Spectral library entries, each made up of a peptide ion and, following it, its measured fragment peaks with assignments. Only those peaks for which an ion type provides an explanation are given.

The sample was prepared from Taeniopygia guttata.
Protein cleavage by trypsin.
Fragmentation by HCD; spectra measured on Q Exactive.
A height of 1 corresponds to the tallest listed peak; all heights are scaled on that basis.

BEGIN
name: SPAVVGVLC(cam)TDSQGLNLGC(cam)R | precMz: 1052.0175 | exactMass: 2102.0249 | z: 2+
| M/Z | intensity | annotation |
| --- | --- | --- |
| 157.098 | 0.071 | a2+ |
| 169.097 | 0.188 | int PA |
| 175.119 | 0.250 | y1+ |
| 185.092 | 0.242 | b2+ |
| 216.099 | 0.100 | int SQ |
| 228.134 | 0.071 | a3+ |
| 238.118 | 0.094 | b3-H2O+ |
| 256.129 | 1.000 | b3+ |
| 268.165 | 0.262 | int PAV |
| 327.203 | 0.371 | a4+ |
| 337.186 | 0.075 | b4-H2O+ |
| 355.198 | 0.752 | b4+ |
| 367.234 | 0.089 | int PAVV |
| 392.171 | 0.215 | y3+ |
| 426.268 | 0.184 | a5+ |
| 436.255 | 0.069 | b5-H2O+ |
| 454.266 | 0.207 | b5+ |
| 493.275 | 0.077 | b6-H2O+ |
| 511.289 | 0.242 | b6+ |
| 582.361 | 0.175 | a7+ |
| 592.344 | 0.066 | b7-H2O+ |
| 610.354 | 0.291 | b7+ |
| 619.288 | 0.209 | y5+ |
| 723.434 | 0.082 | b8+ |
| 789.403 | 0.223 | y7+ |
| 1004.492 | 0.364 | y9+ |
| 1119.514 | 0.095 | y10+ |
| 1220.571 | 0.267 | y11+ |
| 1363.567 | 0.065 | y12-NH3+ |
| 1380.609 | 0.763 | y12+ |
| 1493.688 | 0.842 | y13+ |
| 1592.746 | 0.224 | y14+ |
| 1649.777 | 0.929 | y15+ |
END
Estimated confidence: high, 99%

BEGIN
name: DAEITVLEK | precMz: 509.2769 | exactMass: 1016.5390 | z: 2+
| M/Z | intensity | annotation |
| --- | --- | --- |
| 72.081 | 0.645 | immonium V |
| 74.061 | 0.273 | immonium T |
| 84.045 | 0.233 | immonium E-H2O |
| 84.081 | 0.240 | immonium K-NH3 |
| 86.097 | 0.911 | immonium L/I |
| 88.040 | 0.112 | a1+ |
| 102.055 | 0.260 | immonium E |
| 129.102 | 0.437 | y1-H2O+ |
| 130.086 | 0.135 | y1-NH3+ |
| 147.113 | 0.325 | y1+ |
| 159.076 | 0.797 | a2+ |
| 173.092 | 0.071 | int AE-CO |
| 173.128 | 1.000 | int TV-CO |
| 183.112 | 0.027 | int TV-H2O |
| 187.071 | 0.446 | b2+ |
| 197.129 | 0.137 | int IT-H2O |
| 201.086 | 0.047 | int AE |
| 201.123 | 0.195 | int TV |
| 215.139 | 0.225 | int IT |
| 225.124 | 0.040 | int EI-H2O |
| 243.133 | 0.109 | int EI |
| 258.145 | 0.038 | y2-H2O+ |
| 276.156 | 0.123 | y2+ |
| 316.115 | 0.160 | b3+ |
| 389.239 | 0.134 | y3+ |
| 443.249 | 0.032 | y8-NH3++ |
| 589.357 | 0.218 | y5+ |
| 702.438 | 0.137 | y6+ |
| 831.485 | 0.132 | y7+ |
END
Estimated confidence: high, 99%

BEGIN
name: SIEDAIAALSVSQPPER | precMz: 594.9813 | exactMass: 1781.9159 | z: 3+
| M/Z | intensity | annotation |
| --- | --- | --- |
| 173.128 | 1.000 | a2+ |
| 175.119 | 0.508 | y1+ |
| 183.113 | 0.121 | b2-H2O+ |
| 201.123 | 0.420 | b2+ |
| 316.115 | 0.130 | int EDA |
| 401.213 | 0.148 | y3+ |
| 481.243 | 0.173 | y4-NH3+ |
| 498.270 | 0.759 | y4+ |
| 626.320 | 0.141 | y5+ |
| 713.354 | 0.624 | y6+ |
| 753.371 | 0.127 | b8-H2O+ |
| 812.425 | 0.181 | y7+ |
| 899.456 | 0.399 | y8+ |
END
Estimated confidence: high, 99%